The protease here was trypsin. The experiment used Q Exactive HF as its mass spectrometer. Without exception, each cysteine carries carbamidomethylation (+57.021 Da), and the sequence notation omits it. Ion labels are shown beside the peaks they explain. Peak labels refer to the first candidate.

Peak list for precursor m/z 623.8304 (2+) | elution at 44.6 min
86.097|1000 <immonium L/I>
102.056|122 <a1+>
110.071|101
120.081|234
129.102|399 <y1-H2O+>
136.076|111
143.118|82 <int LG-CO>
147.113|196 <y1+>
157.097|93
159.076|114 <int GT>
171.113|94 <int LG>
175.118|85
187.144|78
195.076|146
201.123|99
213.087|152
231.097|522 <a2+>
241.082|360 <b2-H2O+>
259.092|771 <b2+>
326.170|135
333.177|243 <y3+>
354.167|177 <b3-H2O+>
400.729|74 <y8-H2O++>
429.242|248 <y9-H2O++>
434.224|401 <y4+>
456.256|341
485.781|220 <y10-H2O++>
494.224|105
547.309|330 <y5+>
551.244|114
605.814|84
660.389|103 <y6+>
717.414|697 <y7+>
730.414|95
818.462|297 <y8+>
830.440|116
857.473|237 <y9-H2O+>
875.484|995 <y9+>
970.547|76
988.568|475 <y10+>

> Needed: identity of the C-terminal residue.
Lysine, i.e. K.

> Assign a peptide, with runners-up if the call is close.
EELGTGLLTGEK (secure)